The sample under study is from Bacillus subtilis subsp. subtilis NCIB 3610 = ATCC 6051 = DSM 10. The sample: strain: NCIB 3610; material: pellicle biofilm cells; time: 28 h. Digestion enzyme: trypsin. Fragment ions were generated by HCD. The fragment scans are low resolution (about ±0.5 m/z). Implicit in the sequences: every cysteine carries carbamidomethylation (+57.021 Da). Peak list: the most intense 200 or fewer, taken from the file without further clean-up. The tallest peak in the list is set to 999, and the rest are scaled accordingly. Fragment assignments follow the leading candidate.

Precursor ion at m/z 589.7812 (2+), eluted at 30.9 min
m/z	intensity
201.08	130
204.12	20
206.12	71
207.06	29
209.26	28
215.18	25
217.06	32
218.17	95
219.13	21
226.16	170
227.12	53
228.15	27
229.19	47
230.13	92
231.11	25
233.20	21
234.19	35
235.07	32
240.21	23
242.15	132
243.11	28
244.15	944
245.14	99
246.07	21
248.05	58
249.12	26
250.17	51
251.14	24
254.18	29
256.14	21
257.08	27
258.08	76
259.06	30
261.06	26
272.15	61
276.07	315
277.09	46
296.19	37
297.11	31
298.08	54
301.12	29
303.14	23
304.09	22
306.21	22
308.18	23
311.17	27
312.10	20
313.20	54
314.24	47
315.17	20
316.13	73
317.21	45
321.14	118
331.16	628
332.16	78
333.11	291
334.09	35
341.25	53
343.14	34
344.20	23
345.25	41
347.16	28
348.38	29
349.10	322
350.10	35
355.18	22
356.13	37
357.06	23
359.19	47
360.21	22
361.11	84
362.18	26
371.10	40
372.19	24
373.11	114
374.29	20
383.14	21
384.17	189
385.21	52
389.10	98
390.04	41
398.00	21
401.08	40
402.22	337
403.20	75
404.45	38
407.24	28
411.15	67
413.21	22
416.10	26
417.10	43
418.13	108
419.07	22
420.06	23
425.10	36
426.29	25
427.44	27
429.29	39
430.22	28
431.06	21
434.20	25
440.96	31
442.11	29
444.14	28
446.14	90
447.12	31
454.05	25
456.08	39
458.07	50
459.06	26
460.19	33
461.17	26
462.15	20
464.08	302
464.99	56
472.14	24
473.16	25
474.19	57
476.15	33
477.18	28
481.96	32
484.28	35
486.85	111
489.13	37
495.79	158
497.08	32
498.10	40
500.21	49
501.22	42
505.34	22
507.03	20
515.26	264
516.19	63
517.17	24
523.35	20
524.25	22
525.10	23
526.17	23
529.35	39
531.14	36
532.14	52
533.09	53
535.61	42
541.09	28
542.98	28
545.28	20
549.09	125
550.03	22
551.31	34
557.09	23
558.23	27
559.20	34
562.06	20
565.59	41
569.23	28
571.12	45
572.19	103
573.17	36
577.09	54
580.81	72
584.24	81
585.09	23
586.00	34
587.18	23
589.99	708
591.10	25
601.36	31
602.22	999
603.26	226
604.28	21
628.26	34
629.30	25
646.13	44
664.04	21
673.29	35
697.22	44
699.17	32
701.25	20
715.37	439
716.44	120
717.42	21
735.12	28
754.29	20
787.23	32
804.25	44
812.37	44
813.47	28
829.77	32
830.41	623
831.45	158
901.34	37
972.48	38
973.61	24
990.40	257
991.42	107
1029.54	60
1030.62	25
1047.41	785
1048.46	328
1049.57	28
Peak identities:
m/z 244.15: y2
m/z 331.16: y3
m/z 402.22: y4
m/z 515.26: y5
m/z 602.22: y6
m/z 715.37: y7
m/z 830.41: y8
m/z 990.40: y9
m/z 495.79: y9(2+)
m/z 1047.41: y10
m/z 349.10: b3
m/z 464.08: b4
m/z 226.16: y2-H2O
m/z 384.17: y4-H2O
m/z 584.24: y6-H2O
m/z 486.85: y9-H2O(2+)
m/z 446.14: b4-H2O
m/z 321.14: a3
m/z 350.10: b3 13C
m/z 403.20: y4 13C
m/z 447.12: b4-H2O 13C
m/z 464.99: b4 13C
m/z 516.19: y5 13C
m/z 585.09: y6-H2O 13C
m/z 603.26: y6 13C
m/z 716.44: y7 13C
m/z 831.45: y8 13C
m/z 991.42: y9 13C
m/z 1048.46: y10 13C
Candidate: MGCDISIASPK
Conf.: 0.99
Monoisotopic mass: 1177.5471 Da
Mass error: +0.6 ppm
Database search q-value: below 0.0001
Source protein: Ornithine carbamoyltransferase (argF, P18186)
Protein positions: 178-188
Species: Bacillus subtilis
Neutral mass: 1177.548 Da
Residues whose order the peaks leave open: P10-K11